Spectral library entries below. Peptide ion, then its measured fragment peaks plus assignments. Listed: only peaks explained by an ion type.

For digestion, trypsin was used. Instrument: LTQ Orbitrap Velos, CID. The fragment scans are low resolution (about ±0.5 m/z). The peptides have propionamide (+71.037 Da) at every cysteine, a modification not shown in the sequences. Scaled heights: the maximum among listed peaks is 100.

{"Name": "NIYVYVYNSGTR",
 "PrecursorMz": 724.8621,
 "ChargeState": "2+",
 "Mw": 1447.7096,
 "peak_list": [[333.24, 10, "y3"], [391.18, 32, "b3"], [490.25, 28, "b4"], [534.28, 22, "y5"], [611.33, 16, "y10(2+)"], [636.31, 10, "b5-17"], [653.36, 18, "b5"], [697.38, 53, "y6"], [698.43, 13, "y6 13C"], [752.43, 28, "b6"], [796.40, 32, "y7"], [915.50, 25, "b7"], [941.44, 12, "y8-18"], [959.46, 100, "y8"], [960.50, 17, "y8 13C"], [1058.55, 37, "y9"], [1116.65, 11, "b9"], [1221.58, 53, "y10"], [1222.61, 15, "y10 13C"]]}
Posterior probability: 0.99

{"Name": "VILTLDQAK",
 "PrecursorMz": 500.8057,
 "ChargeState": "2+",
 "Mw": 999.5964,
 "peak_list": [[185.06, 14, "a2"], [213.04, 20, "b2"], [326.20, 7, "b3"], [394.74, 9, "y7(2+)"], [427.31, 6, "b4"], [451.35, 3, "y8(2+)"], [461.15, 12, "y4"], [491.78, 47, "precursor-18(2+)"], [522.36, 3, "b5-18"], [540.42, 4, "b5"], [574.31, 11, "y5"], [675.37, 31, "y6"], [788.47, 100, "y7"], [789.46, 4, "y7 13C"]]}
Posterior probability: 0.99

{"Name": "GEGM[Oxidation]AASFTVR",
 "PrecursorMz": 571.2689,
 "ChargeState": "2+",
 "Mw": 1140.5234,
 "peak_list": [[274.13, 7, "y2"], [373.14, 8, "b4-18"], [375.20, 24, "y3"], [391.10, 20, "b4"], [444.09, 12, "b5-18"], [449.64, 12, "y8(2+)"], [462.14, 21, "b5"], [469.23, 23, "y9-18(2+)"], [478.33, 72, "y9(2+)"], [522.26, 36, "y4"], [523.27, 8, "y4 13C"], [533.22, 33, "b6"], [534.30, 6, "b6 13C"], [562.36, 85, "precursor-18(2+)"], [602.31, 8, "b7-18"], [609.34, 100, "y5"], [610.33, 25, "y5 13C"], [620.23, 8, "b7"], [680.36, 86, "y6"], [681.41, 25, "y6 13C"], [749.24, 10, "b8-18"], [751.43, 78, "y7"], [752.40, 28, "y7 13C"], [767.24, 10, "b8"], [898.44, 6, "y8"], [949.42, 7, "b10-18"], [955.51, 18, "y9"], [967.49, 8, "b10"]]}
Posterior probability: 0.99

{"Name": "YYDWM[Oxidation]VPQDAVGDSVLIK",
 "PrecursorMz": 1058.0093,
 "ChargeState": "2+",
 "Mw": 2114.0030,
 "peak_list": [[731.48, 18, "y7"], [775.47, 7, "b5"], [828.74, 3, "y15-18(2+)"], [830.65, 5, "y8"], [837.67, 11, "y15(2+)"], [856.52, 5, "b6-18"], [874.37, 42, "b6"], [875.40, 14, "b6 13C"], [895.08, 5, "y16(2+)"], [901.70, 4, "y9"], [1016.60, 4, "y10"], [1214.53, 4, "b9"], [1241.74, 100, "y12"], [1242.72, 69, "y12 13C"], [1285.72, 4, "b10"], [1340.90, 17, "y13"], [1341.82, 10, "y13 13C"], [1384.74, 6, "b11"], [1487.96, 4, "y14"], [1742.88, 4, "b15"]]}
Posterior probability: 0.99

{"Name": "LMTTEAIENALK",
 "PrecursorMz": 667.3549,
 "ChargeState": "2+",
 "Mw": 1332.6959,
 "peak_list": [[445.29, 16, "y4"], [545.47, 14, "y10(2+)"], [574.38, 25, "y5"], [576.35, 10, "b5"], [658.25, 100, "precursor-18(2+)"], [687.45, 20, "y6"], [758.51, 36, "y7"], [887.64, 17, "y8"], [988.60, 15, "y9"], [1089.63, 50, "y10"]]}
Posterior probability: 0.99